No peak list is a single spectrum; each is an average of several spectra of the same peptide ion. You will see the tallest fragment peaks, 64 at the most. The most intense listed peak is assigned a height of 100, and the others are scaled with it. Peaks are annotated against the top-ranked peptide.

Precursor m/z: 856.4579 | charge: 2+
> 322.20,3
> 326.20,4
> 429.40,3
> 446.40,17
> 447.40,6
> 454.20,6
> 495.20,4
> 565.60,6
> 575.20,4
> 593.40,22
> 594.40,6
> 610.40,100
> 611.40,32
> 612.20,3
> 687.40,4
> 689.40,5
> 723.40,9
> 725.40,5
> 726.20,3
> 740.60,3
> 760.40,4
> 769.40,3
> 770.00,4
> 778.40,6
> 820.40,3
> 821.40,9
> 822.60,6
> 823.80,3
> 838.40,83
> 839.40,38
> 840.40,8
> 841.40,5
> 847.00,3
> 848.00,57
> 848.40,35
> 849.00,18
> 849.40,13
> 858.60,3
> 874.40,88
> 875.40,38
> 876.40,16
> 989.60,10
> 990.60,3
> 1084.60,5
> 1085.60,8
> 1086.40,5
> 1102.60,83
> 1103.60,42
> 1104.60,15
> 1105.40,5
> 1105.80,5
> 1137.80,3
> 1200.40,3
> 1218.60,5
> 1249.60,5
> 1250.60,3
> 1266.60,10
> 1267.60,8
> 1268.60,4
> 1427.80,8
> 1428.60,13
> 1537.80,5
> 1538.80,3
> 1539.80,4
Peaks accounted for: y4 = 446.40, y4 iso1 = 447.40, y5 = 575.20, b5-NH3 = 593.40, b5-NH3 iso1 = 594.40, b5 = 610.40, b5 iso1 = 611.40, y6 = 689.40, b6 = 723.40, y7 = 760.40, y14(2+) = 778.40, b7-H2O = 820.40, b7-NH3 = 821.40, b7-NH3 iso1 = 822.60, b7 = 838.40, b7 iso1 = 839.40, p-NH3(2+) = 848.40, y8 = 874.40, y8 iso1 = 875.40, y9 = 989.60, y9 iso1 = 990.60, y10-H2O = 1084.60, y10-NH3 = 1085.60, y10-NH3 iso1 = 1086.40, y10 = 1102.60, y10 iso1 = 1103.60, b10 = 1137.80, b11-NH3 = 1249.60, b11-NH3 iso1 = 1250.60, b11 = 1266.60, b11 iso1 = 1267.60, y13 = 1427.80
Potential peptides:
* RKPLDIDNANESALR: 0.99
Molecular formula: C71H122N24O25
Calculated monoisotopic mass: 1710.9013 Da
Bonds covered: 9 of 14
Order not fixed by the main ion series: P3-D5, S12-R15

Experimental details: Source organism: Danio rerio. The method of fragmentation was CID. Fragment masses are of low resolution, good to about 0.5 m/z.